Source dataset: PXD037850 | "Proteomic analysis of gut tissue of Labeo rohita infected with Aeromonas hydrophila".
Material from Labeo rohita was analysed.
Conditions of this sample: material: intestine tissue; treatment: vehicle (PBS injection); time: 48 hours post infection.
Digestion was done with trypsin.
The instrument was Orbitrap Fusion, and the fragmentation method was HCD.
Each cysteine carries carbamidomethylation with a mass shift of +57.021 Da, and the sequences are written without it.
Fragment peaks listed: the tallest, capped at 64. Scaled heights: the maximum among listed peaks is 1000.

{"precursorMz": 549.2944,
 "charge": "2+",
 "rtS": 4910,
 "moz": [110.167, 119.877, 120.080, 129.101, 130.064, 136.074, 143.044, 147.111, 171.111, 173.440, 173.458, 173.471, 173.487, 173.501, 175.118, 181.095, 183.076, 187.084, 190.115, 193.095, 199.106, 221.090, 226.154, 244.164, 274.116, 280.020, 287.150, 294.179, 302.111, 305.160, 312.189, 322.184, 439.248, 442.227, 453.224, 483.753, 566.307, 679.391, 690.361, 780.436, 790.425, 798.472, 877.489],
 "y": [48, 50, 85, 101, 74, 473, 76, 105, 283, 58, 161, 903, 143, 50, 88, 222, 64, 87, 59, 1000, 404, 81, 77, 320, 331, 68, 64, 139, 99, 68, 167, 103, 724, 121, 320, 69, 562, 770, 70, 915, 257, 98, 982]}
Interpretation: GYPTLLMFR - high
Molecular formula: C52H80N12O12S; Mass error: +0.3 ppm; Matched intensity: 68%; Backbone bonds with an ion: 7 of 8
Labelled peaks:
175.118: y(1)
322.184: y(2)
453.224: y(3)
566.307: y(4)
679.391: y(5)
780.436: y(6)
877.489: y(7)
439.248: y(7)^2
221.090: b(2)
305.160: y(2)-17
193.095: a(2)
171.111: internal PT-28
181.095: internal PT-18
199.106: internal PT
294.179: internal PTL-18
312.189: internal PTL
120.080: imm. F
136.074: imm. Y